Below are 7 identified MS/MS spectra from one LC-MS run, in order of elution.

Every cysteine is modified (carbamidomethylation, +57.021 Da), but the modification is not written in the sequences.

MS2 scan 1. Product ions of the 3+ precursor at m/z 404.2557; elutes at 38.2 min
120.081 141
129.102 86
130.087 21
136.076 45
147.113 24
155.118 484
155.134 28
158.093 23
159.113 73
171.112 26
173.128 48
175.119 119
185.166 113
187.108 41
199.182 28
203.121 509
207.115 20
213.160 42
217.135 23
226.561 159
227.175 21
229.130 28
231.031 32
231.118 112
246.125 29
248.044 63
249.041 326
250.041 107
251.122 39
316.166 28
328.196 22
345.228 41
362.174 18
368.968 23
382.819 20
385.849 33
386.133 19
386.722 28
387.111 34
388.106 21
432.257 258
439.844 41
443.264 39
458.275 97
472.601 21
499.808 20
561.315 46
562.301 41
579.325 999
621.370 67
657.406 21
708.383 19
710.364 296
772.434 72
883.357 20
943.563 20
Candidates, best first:
1) IVLIDAKPSVR 90%
Monoisotopic mass: 1209.7445 Da
Explained intensity: 11%
Bonds covered: 6 of 10
Identified fragments:
120.081 141 ?
129.102 86 ?
130.087 21 ?
136.076 45 ?
147.113 24 ?
155.118 484 ?
155.134 28 ?
158.093 23 y1-NH3
159.113 73 ?
171.112 26 ?
173.128 48 ?
175.119 119 y1
185.166 113 a2
187.108 41 ?
199.182 28 ?
203.121 509 ?
207.115 20 ?
213.160 42 b2
217.135 23 ?
226.561 159 ?
227.175 21 ?
229.130 28 ?
231.031 32 ?
231.118 112 ?
246.125 29 ?
248.044 63 ?
249.041 326 ?
250.041 107 ?
251.122 39 ?
316.166 28 ?
328.196 22 ?
345.228 41 ?
362.174 18 ?
368.968 23 ?
382.819 20 ?
385.849 33 ?
386.133 19 ?
386.722 28 y7²⁺
387.111 34 ?
388.106 21 ?
432.257 258 ?
439.844 41 ?
443.264 39 y8²⁺
458.275 97 y4
472.601 21 ?
499.808 20 y9²⁺
561.315 46 ?
562.301 41 ?
579.325 999 ?
621.370 67 ?
657.406 21 y6
708.383 19 ?
710.364 296 ?
772.434 72 y7
883.357 20 ?
943.563 20 ?
Likely interfering peptide: VMFSVAR/2 at m/z 405.22, with b2 231.118, y3 345.228, y4 432.257, y5 579.325, y6 710.364

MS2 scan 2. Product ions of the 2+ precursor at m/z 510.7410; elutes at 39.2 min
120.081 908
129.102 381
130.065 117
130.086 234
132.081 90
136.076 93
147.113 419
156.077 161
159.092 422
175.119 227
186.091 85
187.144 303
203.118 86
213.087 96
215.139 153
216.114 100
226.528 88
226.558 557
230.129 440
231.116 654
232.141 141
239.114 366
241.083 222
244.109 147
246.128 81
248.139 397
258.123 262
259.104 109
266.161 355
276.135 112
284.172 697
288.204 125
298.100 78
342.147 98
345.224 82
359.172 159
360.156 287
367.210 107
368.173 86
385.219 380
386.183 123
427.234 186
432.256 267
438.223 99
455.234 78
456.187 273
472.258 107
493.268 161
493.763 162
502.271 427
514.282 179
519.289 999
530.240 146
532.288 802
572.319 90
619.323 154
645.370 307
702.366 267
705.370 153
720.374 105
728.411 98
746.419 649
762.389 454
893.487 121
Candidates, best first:
1) EEGWSSLGR 99%
Monoisotopic mass: 1019.4672 Da
Explained intensity: 19%
Bonds covered: 7 of 8
Identified fragments:
120.081 908 ?
129.102 381 ?
130.065 117 ?
130.086 234 ?
132.081 90 ?
136.076 93 ?
147.113 419 ?
156.077 161 ?
159.092 422 Imm-W
175.119 227 y1
186.091 85 ?
187.144 303 ?
203.118 86 ?
213.087 96 ?
215.139 153 ?
216.114 100 ?
226.528 88 ?
226.558 557 ?
230.129 440 ?
231.116 654 ?
232.141 141 y2
239.114 366 ?
241.083 222 b2-H2O
244.109 147 ?
246.128 81 ?
248.139 397 ?
258.123 262 ?
259.104 109 ?
266.161 355 ?
276.135 112 ?
284.172 697 ?
288.204 125 ?
298.100 78 b3-H2O
342.147 98 ?
345.224 82 y3
359.172 159 ?
360.156 287 ?
367.210 107 ?
368.173 86 ?
385.219 380 ?
386.183 123 ?
427.234 186 ?
432.256 267 y4
438.223 99 ?
455.234 78 ?
456.187 273 ?
472.258 107 ?
493.268 161 ?
493.763 162 ?
502.271 427 ?
514.282 179 ?
519.289 999 y5
530.240 146 ?
532.288 802 ?
572.319 90 ?
619.323 154 ?
645.370 307 ?
702.366 267 ?
705.370 153 y6
720.374 105 ?
728.411 98 ?
746.419 649 ?
762.389 454 y7
893.487 121 ?
Likely interfering peptide: QFTLFTHK/2 at m/z 511.28, with y1 147.113, b2 276.135, y2 284.172, y3 385.219, y4 532.288, y5 645.370, y6 746.419, y7 893.487

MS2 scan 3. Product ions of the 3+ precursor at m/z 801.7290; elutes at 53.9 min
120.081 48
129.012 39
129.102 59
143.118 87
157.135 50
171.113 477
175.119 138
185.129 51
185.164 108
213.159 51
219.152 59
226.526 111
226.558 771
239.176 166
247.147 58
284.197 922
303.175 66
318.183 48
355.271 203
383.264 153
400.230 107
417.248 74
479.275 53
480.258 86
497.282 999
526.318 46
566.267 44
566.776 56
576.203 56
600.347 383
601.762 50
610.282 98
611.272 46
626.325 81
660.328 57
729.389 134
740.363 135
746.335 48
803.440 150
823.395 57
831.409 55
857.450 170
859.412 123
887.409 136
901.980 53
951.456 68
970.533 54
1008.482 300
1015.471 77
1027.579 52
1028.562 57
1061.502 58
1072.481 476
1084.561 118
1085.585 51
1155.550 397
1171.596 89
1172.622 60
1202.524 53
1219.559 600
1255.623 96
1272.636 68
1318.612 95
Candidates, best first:
1) KEACWAISNATSGGLQEPSQIR 90%
Monoisotopic mass: 2402.1649 Da
Explained intensity: 15%
Bonds covered: 10 of 21
Identified fragments:
120.081 48 ?
129.012 39 ?
129.102 59 ?
143.118 87 ?
157.135 50 ?
171.113 477 ?
175.119 138 y1
185.129 51 ?
185.164 108 ?
213.159 51 ?
219.152 59 ?
226.526 111 ?
226.558 771 ?
239.176 166 ?
247.147 58 ?
284.197 922 ?
303.175 66 ?
318.183 48 ?
355.271 203 ?
383.264 153 ?
400.230 107 ?
417.248 74 ?
479.275 53 ?
480.258 86 ?
497.282 999 ?
526.318 46 ?
566.267 44 b10²⁺
566.776 56 ?
576.203 56 ?
600.347 383 y5
601.762 50 ?
610.282 98 ?
611.272 46 ?
626.325 81 ?
660.328 57 ?
729.389 134 y6
740.363 135 ?
746.335 48 b6
803.440 150 ?
823.395 57 ?
831.409 55 ?
857.450 170 y7
859.412 123 b7
887.409 136 ?
901.980 53 ?
951.456 68 ?
970.533 54 y8
1008.482 300 ?
1015.471 77 ?
1027.579 52 ?
1028.562 57 ?
1061.502 58 ?
1072.481 476 ?
1084.561 118 y10
1085.585 51 ?
1155.550 397 ?
1171.596 89 y11
1172.622 60 ?
1202.524 53 ?
1219.559 600 ?
1255.623 96 y12-NH3
1272.636 68 y12
1318.612 95 ?

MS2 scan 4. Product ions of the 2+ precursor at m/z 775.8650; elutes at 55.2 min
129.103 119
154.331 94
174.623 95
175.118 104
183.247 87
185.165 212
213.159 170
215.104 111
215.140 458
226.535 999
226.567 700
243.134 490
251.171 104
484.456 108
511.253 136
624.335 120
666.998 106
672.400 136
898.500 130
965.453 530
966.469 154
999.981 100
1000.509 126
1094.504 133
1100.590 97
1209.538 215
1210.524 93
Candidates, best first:
1) LEVDEPEDLGSYGK 90%
Monoisotopic mass: 1549.7148 Da
Explained intensity: 37%
Bonds covered: 6 of 13
Identified fragments:
129.103 119 y1-H2O
154.331 94 ?
174.623 95 ?
175.118 104 ?
183.247 87 ?
185.165 212 ?
213.159 170 ?
215.104 111 ?
215.140 458 a2
226.535 999 ?
226.567 700 ?
243.134 490 b2
251.171 104 ?
484.456 108 ?
511.253 136 y5
624.335 120 y6
666.998 106 ?
672.400 136 ?
898.500 130 ?
965.453 530 y9
966.469 154 ?
999.981 100 ?
1000.509 126 ?
1094.504 133 y10
1100.590 97 ?
1209.538 215 y11
1210.524 93 ?

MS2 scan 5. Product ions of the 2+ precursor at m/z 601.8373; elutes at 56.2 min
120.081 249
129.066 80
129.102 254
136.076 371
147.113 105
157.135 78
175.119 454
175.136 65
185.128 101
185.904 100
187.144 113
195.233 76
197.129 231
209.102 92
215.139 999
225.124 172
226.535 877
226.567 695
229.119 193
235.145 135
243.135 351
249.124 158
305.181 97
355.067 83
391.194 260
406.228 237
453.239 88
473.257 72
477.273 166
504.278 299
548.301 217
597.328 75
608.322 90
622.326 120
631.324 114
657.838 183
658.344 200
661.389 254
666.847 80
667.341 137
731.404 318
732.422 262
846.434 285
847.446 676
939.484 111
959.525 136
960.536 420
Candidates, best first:
1) EIIDALAATGTK 99%
Monoisotopic mass: 1201.6554 Da
Explained intensity: 39%
Bonds covered: 9 of 11
Identified fragments:
120.081 249 ?
129.066 80 ?
129.102 254 y1-H2O
136.076 371 ?
147.113 105 y1
157.135 78 ?
175.119 454 ?
175.136 65 ?
185.128 101 ?
185.904 100 ?
187.144 113 ?
195.233 76 ?
197.129 231 ?
209.102 92 ?
215.139 999 a2
225.124 172 b2-H2O
226.535 877 ?
226.567 695 ?
229.119 193 ?
235.145 135 ?
243.135 351 b2
249.124 158 ?
305.181 97 y3
355.067 83 ?
391.194 260 ?
406.228 237 y4
453.239 88 b4-H2O
473.257 72 ?
477.273 166 y5
504.278 299 ?
548.301 217 y6
597.328 75 ?
608.322 90 ?
622.326 120 ?
631.324 114 ?
657.838 183 ?
658.344 200 ?
661.389 254 y7
666.847 80 ?
667.341 137 ?
731.404 318 ?
732.422 262 y8
846.434 285 ?
847.446 676 y9
939.484 111 ?
959.525 136 ?
960.536 420 y10

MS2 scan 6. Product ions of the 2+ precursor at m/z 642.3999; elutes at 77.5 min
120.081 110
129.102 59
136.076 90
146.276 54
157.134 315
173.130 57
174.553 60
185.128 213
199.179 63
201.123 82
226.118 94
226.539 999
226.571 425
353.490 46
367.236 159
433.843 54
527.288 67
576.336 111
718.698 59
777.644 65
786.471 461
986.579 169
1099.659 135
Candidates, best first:
1) AILSLPLGSTALK 90%
Monoisotopic mass: 1282.7860 Da
Explained intensity: 41%
Bonds covered: 4 of 12
Identified fragments:
120.081 110 ?
129.102 59 y1-H2O
136.076 90 ?
146.276 54 ?
157.134 315 a2
173.130 57 ?
174.553 60 ?
185.128 213 b2
199.179 63 ?
201.123 82 ?
226.118 94 ?
226.539 999 ?
226.571 425 ?
353.490 46 ?
367.236 159 b4-H2O
433.843 54 ?
527.288 67 ?
576.336 111 y6
718.698 59 ?
777.644 65 ?
786.471 461 y8
986.579 169 y10
1099.659 135 y11

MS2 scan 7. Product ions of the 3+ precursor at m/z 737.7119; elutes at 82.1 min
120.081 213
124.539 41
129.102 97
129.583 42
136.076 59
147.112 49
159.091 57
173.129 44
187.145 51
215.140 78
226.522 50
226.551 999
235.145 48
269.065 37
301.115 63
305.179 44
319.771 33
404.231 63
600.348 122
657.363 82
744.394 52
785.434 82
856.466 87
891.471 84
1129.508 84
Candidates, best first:
1) NGEWEDRIELIAGQPVWAK 90%
Monoisotopic mass: 2210.1120 Da
Explained intensity: 26%
Bonds covered: 7 of 18
Identified fragments:
120.081 213 ?
124.539 41 ?
129.102 97 y1-H2O
129.583 42 ?
136.076 59 ?
147.112 49 y1
159.091 57 Imm-W
173.129 44 ?
187.145 51 ?
215.140 78 ?
226.522 50 ?
226.551 999 ?
235.145 48 ?
269.065 37 ?
301.115 63 b3
305.179 44 ?
319.771 33 ?
404.231 63 y3
600.348 122 y5
657.363 82 ?
744.394 52 ?
785.434 82 y7
856.466 87 y8
891.471 84 ?
1129.508 84 b9

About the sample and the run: The biological source of the sample is Fomitopsis pinicola. enzyme=trypsin. The peptides were measured on Orbitrap Exploris 480.